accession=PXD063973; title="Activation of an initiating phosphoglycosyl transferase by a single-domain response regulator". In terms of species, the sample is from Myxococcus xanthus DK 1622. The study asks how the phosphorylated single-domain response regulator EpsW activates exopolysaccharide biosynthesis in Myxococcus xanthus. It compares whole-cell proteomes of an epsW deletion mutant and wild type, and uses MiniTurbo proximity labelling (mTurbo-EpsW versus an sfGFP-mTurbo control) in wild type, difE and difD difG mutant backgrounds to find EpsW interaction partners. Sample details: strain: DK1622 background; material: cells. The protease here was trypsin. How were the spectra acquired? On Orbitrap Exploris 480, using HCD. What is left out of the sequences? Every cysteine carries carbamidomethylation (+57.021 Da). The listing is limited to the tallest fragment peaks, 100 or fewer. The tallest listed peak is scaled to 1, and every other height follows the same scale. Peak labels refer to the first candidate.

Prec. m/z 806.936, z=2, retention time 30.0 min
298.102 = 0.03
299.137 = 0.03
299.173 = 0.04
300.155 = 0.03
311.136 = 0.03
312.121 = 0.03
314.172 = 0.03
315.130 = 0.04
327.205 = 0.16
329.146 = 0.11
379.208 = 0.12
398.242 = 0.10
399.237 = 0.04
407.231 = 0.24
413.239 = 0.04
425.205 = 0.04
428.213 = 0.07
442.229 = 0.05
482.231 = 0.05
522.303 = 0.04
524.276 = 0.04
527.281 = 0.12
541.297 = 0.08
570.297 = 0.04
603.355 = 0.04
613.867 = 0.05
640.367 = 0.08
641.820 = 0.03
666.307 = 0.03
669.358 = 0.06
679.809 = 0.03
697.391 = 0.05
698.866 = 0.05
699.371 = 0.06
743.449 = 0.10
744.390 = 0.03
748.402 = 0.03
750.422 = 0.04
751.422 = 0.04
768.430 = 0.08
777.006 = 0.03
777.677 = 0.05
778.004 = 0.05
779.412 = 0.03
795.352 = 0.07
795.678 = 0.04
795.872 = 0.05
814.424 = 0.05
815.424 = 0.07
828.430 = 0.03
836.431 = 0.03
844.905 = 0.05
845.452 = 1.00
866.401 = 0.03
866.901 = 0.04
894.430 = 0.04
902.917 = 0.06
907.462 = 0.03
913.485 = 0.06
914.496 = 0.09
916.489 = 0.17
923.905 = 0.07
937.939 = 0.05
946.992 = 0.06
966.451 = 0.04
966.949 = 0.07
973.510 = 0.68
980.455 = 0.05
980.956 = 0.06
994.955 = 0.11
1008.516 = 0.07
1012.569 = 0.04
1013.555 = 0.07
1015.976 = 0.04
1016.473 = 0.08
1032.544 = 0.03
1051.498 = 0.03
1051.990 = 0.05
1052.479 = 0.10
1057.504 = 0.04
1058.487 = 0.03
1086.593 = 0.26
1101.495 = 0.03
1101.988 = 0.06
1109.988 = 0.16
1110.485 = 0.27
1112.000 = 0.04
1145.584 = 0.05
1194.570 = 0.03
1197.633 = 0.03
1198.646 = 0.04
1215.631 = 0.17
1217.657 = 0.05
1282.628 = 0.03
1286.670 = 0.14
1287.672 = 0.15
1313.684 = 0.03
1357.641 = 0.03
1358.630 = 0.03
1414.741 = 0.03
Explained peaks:
845.452,y7
973.510,y9
1086.593,y10
1215.631,y11
916.489,y8
327.205,b3
1287.672,y12 iso1
1286.670,y12
527.281,b5
329.146,internal QAE
398.242,b4
768.430,b8
640.367,b6
428.213,internal VQAE
699.371,y13-H2O^2+ iso1
442.229,internal QAEL
697.391,b7
698.866,y13-H2O^2+
522.303,y4
750.422,b8-H2O
299.173,internal VQA
1198.646,y11-H2O iso1
748.402,y6
828.430,y7-NH3
314.172,internal AEL
1414.741,y13
1197.633,y11-H2O
311.136,internal QAE-H2O
300.155,internal ELG
Shortlist:
#1 VVQAELGAPPESLFR, very high, 99%
Modifications: none | Chemical formula: C73H117N19O22 | Calculated monoisotopic mass: 1611.8621 Da | Matched intensity: 49% | Bonds covered: 9 of 14 | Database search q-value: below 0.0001 | Observed mass: 1611.857 Da | Order taken from the database: P10-E11, S12-R15